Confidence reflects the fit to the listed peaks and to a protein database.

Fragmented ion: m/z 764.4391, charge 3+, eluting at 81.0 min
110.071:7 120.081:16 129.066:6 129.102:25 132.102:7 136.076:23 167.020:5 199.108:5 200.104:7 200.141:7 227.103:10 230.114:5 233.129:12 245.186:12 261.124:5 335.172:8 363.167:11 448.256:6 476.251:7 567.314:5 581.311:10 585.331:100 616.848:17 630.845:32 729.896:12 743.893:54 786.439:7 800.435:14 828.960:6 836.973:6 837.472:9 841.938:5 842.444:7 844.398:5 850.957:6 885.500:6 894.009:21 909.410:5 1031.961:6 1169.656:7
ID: AGAYIASQTVKKVIEINPYLL [probable, 90%]
Theoretical neutral mass: 2290.2937 Da | Precursor mass error: +0.8 ppm | Share of listed intensity explained: 22% | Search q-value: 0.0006 | Protein: Proteasome subunit beta type-5 (PSMB5, P28074) | Residues: 81-101 | Protein's organism: Homo sapiens | Stretches of unproven order: A1-G2, A6-N17, P18-Y19
Identified fragments: b2 129.07; y1 132.10; immonium Y 136.08; b3 200.10; y2 245.19; a4 335.17; b4 363.17; a5 448.26; b5 476.25; b17-NH3++ 885.50; b17++ 894.01

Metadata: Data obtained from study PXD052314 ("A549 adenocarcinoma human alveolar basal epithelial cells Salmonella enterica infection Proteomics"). Species in the dataset: Escherichia coli and Homo sapiens. Digestion protocol: none (no protease). The fragmentation method was HCD, and the measurements were made on Orbitrap Exploris 480.